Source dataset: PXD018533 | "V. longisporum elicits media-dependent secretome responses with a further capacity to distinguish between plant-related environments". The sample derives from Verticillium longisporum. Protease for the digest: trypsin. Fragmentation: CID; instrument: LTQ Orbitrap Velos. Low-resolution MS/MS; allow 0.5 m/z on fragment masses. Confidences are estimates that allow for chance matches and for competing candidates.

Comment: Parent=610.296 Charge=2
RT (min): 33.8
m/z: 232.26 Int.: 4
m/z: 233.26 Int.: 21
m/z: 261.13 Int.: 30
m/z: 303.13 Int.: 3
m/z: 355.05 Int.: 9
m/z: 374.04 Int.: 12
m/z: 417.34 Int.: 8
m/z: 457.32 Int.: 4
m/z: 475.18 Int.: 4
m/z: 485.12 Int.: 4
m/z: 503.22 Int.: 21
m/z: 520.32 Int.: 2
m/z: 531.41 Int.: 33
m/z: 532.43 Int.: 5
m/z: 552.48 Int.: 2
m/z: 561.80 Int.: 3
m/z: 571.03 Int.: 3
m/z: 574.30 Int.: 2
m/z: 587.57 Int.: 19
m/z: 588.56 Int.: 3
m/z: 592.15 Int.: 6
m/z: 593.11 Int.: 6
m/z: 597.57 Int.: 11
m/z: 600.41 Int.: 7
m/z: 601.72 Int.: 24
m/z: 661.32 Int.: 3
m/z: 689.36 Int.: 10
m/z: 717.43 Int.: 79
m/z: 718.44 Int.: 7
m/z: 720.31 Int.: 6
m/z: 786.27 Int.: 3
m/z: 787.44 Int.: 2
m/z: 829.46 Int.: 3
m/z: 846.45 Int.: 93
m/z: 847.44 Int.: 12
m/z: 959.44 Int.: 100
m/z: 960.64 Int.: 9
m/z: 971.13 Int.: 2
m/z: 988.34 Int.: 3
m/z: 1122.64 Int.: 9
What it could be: {"PYIEWNNAGR": "99%"}
Formula: C55H78N16O16; Share of listed intensity explained: 81%; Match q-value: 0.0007; Observed mass: 1218.577 Da; Order taken from the database: G9-R10
Identified fragments:
232.26,y(2)
303.13,y(3)
417.34,y(4)
531.41,y(5)
717.43,y(6)
846.45,y(7)
959.44,y(8)
1122.64,y(9)
561.80,y(9)²⁺
261.13,b(2)
374.04,b(3)
503.22,b(4)
689.36,b(5)
988.34,b(8)
829.46,y(7)-NH3
485.12,b(4)-H2O
786.27,b(6)-NH3
233.26,a(2)
475.18,a(4)
661.32,a(5)
532.43,y(5)+i
718.44,y(6)+i
847.44,y(7)+i
960.64,y(8)+i